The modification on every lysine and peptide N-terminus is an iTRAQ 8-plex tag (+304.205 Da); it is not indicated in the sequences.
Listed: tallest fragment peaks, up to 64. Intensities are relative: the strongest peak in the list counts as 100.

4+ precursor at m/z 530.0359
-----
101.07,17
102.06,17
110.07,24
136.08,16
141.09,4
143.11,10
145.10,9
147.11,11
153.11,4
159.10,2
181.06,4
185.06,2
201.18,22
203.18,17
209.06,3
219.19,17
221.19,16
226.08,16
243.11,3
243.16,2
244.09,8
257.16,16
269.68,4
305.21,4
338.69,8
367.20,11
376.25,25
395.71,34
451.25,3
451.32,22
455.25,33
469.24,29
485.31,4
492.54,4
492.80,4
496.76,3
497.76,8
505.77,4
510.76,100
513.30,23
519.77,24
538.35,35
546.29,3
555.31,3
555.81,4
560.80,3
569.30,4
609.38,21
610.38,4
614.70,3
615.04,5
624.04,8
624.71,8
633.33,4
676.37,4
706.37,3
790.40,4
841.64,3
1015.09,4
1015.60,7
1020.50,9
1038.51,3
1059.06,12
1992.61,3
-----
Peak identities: {"510.76": "b7-H2O^2", "538.35": "y2", "395.71": "b5^2", "469.24": "b6^2", "376.25": "b1", "519.77": "b7^2", "110.07": "imm(H)", "513.30": "b2", "451.32": "y1", "609.38": "y3", "102.06": "imm(E)", "101.07": "imm(Q)", "136.08": "imm(Y)", "257.16": "b2^2", "226.08": "internal NE-H2O", "1059.06": "prec^2", "367.20": "b4^2", "1020.50": "b7-H2O", "244.09": "internal NE", "338.69": "b3^2", "485.31": "a2", "305.21": "intact tag", "790.40": "b5", "569.30": "b8^2", "676.37": "b3", "633.33": "b9^2", "269.68": "y2^2", "243.11": "internal QN"}
Candidates, best first:
1. AHYGGFTVQNEASK: 0.99
Modifications: only the fixed ones
Formula: C80[13C]14H145N25[15N]2O28
Precursor error: -0.8 ppm
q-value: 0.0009

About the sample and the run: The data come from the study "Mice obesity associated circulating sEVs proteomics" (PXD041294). Conditions of this sample: organism: Mus musculus; strain: C57BL/6; material: circulating small extracellular vesicles from blood; extract: ultracentrifugation-purified small extracellular vesicles, tryptic peptides; diet: control diet and high fat diet samples mixed (iTRAQ). Enzymatic digestion was performed using trypsin. The experiment used Q Exactive as its mass spectrometer.